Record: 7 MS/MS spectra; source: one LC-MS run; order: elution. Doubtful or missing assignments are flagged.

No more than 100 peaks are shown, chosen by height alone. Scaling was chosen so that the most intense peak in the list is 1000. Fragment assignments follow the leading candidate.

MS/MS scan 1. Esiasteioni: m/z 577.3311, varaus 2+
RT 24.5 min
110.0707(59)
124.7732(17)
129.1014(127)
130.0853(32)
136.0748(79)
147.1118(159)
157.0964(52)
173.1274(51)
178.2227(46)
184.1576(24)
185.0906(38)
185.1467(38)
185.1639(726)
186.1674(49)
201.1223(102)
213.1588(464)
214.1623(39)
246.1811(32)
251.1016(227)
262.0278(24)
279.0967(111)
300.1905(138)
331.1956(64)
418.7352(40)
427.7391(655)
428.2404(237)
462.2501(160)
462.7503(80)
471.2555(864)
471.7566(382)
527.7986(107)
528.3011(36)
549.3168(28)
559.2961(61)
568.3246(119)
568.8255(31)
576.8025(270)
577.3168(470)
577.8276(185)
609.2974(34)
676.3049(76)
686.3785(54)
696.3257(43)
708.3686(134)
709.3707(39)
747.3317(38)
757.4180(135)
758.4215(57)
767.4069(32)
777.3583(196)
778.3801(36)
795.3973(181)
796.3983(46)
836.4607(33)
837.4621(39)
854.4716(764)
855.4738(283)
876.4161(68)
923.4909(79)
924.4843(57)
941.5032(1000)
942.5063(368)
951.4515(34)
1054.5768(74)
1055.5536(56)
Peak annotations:
  129.1014 y1-H2O
  130.0853 y1-NH3
  147.1118 y1
  157.0964 int(SP-CO)
  173.1274 int(LS-CO)
  185.0906 int(SP)
  185.1639 a2
  186.1674 a2 M+1
  201.1223 int(LS)
  213.1588 b2
  214.1623 b2 M+1
  246.1811 y2
  300.1905 b3
  418.7352 y8-H2O^2+
  427.7391 y8^2+
  428.2404 y8^2+ M+1
  462.2501 y9-H2O^2+
  462.7503 y9-H2O^2+ M+1
  471.2555 y9^2+
  471.7566 y9^2+ M+1
  527.7986 y10^2+
  528.3011 y10^2+ M+1
  568.3246 prec-H2O^2+
  568.8255 prec-H2O^2+ M+1
  609.2974 int(PAD[Dehydrated]KTN)
  686.3785 y6
  757.4180 y7
  758.4215 y7 M+1
  836.4607 y8-H2O
  854.4716 y8
  855.4738 y8 M+1
  923.4909 y9-H2O
  941.5032 y9
  942.5063 y9 M+1
  1054.5768 y10
Peptide: VLSPAD[Dehydrated]KTNVK
Confidence: fair
Not ruled out: VLSPADKT[Dehydrated]NVK - speculative
Localization is not certain.

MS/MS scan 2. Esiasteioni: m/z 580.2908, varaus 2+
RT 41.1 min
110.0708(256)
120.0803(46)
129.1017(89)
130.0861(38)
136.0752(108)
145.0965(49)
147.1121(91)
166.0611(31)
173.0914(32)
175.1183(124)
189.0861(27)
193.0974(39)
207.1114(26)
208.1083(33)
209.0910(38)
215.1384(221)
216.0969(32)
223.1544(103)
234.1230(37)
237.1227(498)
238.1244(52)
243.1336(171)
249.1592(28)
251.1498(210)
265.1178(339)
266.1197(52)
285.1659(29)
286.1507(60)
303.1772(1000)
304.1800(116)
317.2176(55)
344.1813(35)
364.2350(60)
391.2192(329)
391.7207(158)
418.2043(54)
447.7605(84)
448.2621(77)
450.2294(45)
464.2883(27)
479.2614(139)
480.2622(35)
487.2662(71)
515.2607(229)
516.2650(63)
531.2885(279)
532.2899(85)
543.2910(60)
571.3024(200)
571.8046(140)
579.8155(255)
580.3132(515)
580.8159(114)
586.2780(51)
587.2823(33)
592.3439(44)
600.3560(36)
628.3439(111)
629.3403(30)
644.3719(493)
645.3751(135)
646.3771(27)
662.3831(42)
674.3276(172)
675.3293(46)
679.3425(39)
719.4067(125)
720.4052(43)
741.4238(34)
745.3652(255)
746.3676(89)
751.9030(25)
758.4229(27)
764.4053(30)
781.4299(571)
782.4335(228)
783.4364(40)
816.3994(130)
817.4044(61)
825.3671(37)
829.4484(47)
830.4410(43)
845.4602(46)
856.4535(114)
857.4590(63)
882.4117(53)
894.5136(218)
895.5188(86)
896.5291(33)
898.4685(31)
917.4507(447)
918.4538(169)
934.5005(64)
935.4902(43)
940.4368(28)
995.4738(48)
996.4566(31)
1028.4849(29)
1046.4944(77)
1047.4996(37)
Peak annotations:
  175.1183 y1
  215.1384 a2
  243.1336 b2
  344.1813 b3
  450.2294 y9-H2O^2+
  543.2910 y5
  674.3276 y6
  675.3293 y6 M+1
  745.3652 y7
  746.3676 y7 M+1
  816.3994 y8
  817.4044 y8 M+1
  917.4507 y9
  918.4538 y9 M+1
  1028.4849 y10-H2O
  1046.4944 y10
  1047.4996 y10 M+1
Peptide: IETAAMD[Dehydrated]GTLR
Confidence: fair
Not ruled out: IETAAMDGT[Dehydrated]LR - speculative
Localization is not certain.

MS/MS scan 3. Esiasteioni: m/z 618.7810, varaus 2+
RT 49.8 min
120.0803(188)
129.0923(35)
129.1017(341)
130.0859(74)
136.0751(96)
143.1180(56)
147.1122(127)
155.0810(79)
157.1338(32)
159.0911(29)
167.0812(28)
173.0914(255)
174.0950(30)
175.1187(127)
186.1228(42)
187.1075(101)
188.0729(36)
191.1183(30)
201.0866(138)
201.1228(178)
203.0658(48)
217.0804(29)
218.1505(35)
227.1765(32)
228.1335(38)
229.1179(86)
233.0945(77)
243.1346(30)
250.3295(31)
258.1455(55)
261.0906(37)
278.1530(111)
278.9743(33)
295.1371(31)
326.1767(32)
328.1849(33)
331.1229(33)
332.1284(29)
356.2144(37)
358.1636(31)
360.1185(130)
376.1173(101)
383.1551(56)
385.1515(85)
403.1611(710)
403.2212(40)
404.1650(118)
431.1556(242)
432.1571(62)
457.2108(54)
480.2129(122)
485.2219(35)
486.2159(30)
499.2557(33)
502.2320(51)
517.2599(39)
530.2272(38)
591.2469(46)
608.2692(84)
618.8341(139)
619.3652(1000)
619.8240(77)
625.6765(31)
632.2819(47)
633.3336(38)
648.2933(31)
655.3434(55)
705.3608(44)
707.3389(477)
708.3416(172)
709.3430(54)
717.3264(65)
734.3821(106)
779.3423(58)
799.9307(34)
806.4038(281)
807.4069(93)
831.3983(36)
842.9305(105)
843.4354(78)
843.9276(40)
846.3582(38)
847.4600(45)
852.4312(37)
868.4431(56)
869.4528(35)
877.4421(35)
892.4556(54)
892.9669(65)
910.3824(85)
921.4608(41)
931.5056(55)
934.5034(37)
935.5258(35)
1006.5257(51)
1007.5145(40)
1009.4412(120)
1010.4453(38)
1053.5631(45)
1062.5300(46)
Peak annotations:
  120.0803 F immonium
  129.1017 y1-H2O
  130.0859 y1-NH3
  147.1122 y1
  278.1530 y2
  331.1229 int(QSD)
  360.1185 b3
  383.1551 int(D[Dehydrated]DAV)
  403.1611 a4
  404.1650 a4 M+1
  431.1556 b4
  432.1571 b4 M+1
  480.2129 y4
  502.2320 a5
  530.2272 b5
  591.2469 y5-NH3
  608.2692 y5
  707.3389 y6
  708.3416 y6 M+1
  709.3430 y6 M+2
  806.4038 y7
  807.4069 y7 M+1
  877.4421 y8
Peptide: FD[Dehydrated]DAVVQSDMK
Confidence: tentative
Not ruled out: FDD[Dehydrated]AVVQSDMK - tentative
Localization is not certain.

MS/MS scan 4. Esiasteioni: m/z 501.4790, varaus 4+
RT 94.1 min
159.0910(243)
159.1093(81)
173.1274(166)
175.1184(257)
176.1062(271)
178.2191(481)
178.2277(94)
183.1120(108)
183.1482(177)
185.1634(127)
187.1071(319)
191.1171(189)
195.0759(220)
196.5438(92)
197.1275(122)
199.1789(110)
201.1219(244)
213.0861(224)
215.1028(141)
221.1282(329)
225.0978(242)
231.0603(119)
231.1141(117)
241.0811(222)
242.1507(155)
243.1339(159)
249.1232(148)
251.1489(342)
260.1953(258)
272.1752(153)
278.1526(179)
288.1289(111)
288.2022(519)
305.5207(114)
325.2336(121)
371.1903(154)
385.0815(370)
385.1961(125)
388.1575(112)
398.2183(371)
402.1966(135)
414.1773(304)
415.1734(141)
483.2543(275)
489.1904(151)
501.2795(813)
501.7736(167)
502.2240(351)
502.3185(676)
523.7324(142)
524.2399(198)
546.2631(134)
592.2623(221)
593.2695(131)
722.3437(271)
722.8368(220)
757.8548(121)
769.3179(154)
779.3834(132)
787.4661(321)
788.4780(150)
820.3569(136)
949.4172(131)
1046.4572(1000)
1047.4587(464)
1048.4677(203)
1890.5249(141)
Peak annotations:
  213.0861 a2
  231.1141 y5^3+
  241.0811 b2
  278.1526 y2
  388.1575 b3
  398.2183 int(FLH)
  414.1773 int(FEH)
  489.1904 b4
  523.7324 y8^2+
  592.2623 y9^2+
  722.3437 y11^2+
  757.8548 y12^2+
  769.3179 int(PEEFEH)
  820.3569 y6
  949.4172 y7
  1046.4572 y8
  1047.4587 y8 M+1
  1048.4677 y8 M+2
Peptide: [Glu->pyro-Glu]-EEFTAFLHPEEFEHMK
Confidence: fair

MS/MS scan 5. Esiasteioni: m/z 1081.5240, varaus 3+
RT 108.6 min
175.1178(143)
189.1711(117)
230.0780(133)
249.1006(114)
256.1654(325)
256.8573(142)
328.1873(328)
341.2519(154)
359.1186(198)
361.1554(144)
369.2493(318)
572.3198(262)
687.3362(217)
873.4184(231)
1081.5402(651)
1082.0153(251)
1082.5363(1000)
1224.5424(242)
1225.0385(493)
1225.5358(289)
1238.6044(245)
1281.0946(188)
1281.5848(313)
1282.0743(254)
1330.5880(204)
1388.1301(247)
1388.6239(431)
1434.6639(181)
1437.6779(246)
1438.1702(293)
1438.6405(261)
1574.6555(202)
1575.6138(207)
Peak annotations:
  175.1178 y1
  256.1654 b3
  328.1873 int(IVD)
  341.2519 a4
  369.2493 b4
  572.3198 y5
  687.3362 y6
  873.4184 y8
  1224.5424 y23^2+
  1225.0385 y23^2+ M+1
  1225.5358 y23^2+ M+2
  1281.0946 y24^2+
  1388.1301 y26^2+
  1388.6239 y26^2+ M+1
  1437.6779 y27^2+
  1438.1702 y27^2+ M+1
Peptide: VGVIVDVLSDTASN[Ammonia-loss]HNGFPVVEHADDTQPAR
Confidence: speculative
Not ruled out: VGVIVDVLSDTASNHN[Ammonia-loss]GFPVVEHADDTQPAR - speculative
Localization is not certain.

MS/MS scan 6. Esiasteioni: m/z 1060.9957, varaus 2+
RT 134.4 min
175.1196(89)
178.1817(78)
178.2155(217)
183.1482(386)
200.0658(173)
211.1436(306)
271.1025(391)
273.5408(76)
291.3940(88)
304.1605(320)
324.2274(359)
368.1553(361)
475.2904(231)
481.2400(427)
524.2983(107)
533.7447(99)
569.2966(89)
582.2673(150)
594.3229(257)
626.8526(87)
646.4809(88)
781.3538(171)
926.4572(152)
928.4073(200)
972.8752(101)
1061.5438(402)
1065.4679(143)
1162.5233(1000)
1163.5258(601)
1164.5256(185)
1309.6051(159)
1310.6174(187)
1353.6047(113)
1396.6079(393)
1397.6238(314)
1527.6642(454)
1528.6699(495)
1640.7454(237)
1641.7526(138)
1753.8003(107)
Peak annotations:
  175.1196 y1
  183.1482 int(PI-CO)
  200.0658 b2
  211.1436 int(PI)
  271.1025 b3
  304.1605 y2
  324.2274 int(PII)
  368.1553 b4
  481.2400 b5
  594.3229 b6
  928.4073 y7
  1065.4679 y8
  1162.5233 y9
  1163.5258 y9 M+1
  1164.5256 y9 M+2
  1527.6642 y12
  1528.6699 y12 M+1
  1640.7454 y13
  1641.7526 y13 M+1
Peptide: [Formyl]-NGAPIIMSFPHFYQADER
Confidence: good
Chemical formula: C96H137N25O28S
Intensity explained: 66%
Bonds covered: 10 of 17
Order taken from the database: N1-G2, M7-F9, F12-D16

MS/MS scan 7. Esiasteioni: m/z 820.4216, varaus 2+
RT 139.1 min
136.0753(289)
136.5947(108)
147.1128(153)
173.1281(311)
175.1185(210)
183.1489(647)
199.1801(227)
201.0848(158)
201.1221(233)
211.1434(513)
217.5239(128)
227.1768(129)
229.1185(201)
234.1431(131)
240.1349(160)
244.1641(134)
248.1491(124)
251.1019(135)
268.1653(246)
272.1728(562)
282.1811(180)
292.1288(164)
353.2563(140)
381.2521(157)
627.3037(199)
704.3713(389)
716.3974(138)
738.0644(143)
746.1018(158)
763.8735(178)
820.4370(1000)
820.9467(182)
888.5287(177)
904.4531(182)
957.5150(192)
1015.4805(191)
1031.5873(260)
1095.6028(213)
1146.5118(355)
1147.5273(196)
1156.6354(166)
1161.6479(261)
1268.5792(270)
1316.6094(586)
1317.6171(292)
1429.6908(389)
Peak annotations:
  136.0753 Y immonium
  147.1128 y1
  183.1489 a2
  211.1434 b2
  234.1431 y2
  268.1653 int(PLG)
  353.2563 a4
  381.2521 b4
  763.8735 y13^2+
  1015.4805 y8
  1146.5118 y9
  1316.6094 y11
  1317.6171 y11 M+1
  1429.6908 y12
Peptide: LPLGLMDDIYQFSK
Confidence: firm
Chemical formula: C76H118N16O22S
Intensity explained: 37%
Bonds covered: 8 of 13
Order taken from the database: D7-F12

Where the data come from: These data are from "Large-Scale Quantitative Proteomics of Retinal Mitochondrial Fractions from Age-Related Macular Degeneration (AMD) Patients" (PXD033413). Sample organism: Homo sapiens. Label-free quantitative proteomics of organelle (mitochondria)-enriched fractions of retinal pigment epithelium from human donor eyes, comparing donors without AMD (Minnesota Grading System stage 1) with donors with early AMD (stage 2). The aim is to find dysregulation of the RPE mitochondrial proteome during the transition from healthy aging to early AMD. RPE pellets freeze/thawed, differential centrifugation to organelle-enriched fraction; surfactant cocktail extraction, precipitation, on-pellet tryptic digestion; nano-LC (65 cm C18, 180 min) Orbitrap Fusion Lumos DDA, HCD, 240k MS1 (IonStar label-free). Enzymatic digestion was performed using trypsin. Instrument used: Orbitrap Fusion Lumos.